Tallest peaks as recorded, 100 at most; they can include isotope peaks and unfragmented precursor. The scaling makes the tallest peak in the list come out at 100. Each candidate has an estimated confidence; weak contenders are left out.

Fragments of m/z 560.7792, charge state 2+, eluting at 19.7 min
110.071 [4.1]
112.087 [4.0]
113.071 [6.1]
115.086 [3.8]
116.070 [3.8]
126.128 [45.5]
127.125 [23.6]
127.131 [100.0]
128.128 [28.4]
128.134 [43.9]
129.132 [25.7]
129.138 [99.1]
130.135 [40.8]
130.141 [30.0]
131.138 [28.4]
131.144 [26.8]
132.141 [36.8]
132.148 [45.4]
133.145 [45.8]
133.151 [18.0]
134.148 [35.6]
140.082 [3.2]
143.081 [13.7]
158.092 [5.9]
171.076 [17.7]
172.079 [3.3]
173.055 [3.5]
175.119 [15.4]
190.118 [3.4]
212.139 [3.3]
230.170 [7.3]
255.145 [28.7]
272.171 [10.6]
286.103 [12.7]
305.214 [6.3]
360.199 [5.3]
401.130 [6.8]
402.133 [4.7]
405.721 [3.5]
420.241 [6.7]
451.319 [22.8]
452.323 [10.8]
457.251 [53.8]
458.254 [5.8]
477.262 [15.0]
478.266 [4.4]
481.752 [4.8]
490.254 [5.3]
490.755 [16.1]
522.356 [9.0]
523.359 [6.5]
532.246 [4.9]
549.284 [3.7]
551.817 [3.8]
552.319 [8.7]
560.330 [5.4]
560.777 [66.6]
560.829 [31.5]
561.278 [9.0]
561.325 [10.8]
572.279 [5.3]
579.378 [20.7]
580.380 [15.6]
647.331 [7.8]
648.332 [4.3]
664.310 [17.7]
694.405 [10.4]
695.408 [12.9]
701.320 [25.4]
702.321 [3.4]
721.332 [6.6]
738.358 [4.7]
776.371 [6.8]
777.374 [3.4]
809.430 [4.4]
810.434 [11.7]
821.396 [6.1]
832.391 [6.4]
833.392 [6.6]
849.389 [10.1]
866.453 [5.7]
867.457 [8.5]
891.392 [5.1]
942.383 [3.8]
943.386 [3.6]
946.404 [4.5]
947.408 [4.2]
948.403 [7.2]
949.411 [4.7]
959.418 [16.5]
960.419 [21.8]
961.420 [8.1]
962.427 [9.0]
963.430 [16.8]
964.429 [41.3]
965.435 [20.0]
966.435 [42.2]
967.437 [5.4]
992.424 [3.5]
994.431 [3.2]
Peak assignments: 127.131 (tag reporter); 129.138 (tag reporter); 560.777 (p(2+)); 457.251 (y4); 133.145 (tag reporter); 126.128 (tag reporter); 132.148 (tag reporter); 128.134 (tag reporter); 130.135 (tag reporter); 132.141 (tag reporter); 134.148 (tag reporter); 130.141 (tag reporter); 255.145 (y2-17); 128.128 (tag reporter); 131.138 (tag reporter); 131.144 (tag reporter); 129.132 (tag reporter); 701.320 (y6); 127.125 (tag reporter); 133.151 (tag reporter); 664.310 (b3); 175.119 (y1); 272.171 (y2); 849.389 (b5); 561.278 (p(2+) isotope); 420.241 (b1); 721.332 (b4); 305.214 (intact tag); 821.396 (a5); 158.092 (y1-17); 458.254 (y4 isotope); 572.279 (y5); 112.087 (Imm-R-17); 549.284 (b2); 702.321 (y6 isotope)
Top hit: [TMTpro]-DEDGQPR - 0.99
Calculated monoisotopic mass: 1119.5481 Da
Bonds covered: 6 of 6
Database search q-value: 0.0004
Source protein: Laminin subunit beta-2 (LAMB2, P55268)
Location: 1430-1436
Taxon: Homo sapiens

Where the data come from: This sample is of Homo sapiens origin. Digestion: trypsin. Instrument and fragmentation method: Orbitrap Exploris 480, HCD.